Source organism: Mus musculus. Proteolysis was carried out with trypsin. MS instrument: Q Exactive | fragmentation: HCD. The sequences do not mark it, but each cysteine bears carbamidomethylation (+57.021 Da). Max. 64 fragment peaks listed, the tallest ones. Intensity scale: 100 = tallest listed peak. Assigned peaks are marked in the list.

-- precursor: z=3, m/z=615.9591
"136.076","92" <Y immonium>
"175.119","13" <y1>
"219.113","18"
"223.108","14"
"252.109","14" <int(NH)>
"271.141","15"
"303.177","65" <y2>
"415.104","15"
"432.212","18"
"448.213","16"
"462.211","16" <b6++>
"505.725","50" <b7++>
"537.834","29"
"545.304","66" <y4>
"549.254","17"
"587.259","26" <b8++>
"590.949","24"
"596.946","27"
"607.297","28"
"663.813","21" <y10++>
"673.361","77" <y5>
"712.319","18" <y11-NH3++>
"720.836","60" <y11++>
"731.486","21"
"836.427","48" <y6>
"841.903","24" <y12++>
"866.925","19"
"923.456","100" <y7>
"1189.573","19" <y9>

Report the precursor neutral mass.
Neutral mass: 1844.855 Da; formula: (m/z − 1.00728) × 3.

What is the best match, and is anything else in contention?
YK(gg)NHEHSYQLEQR - almost certain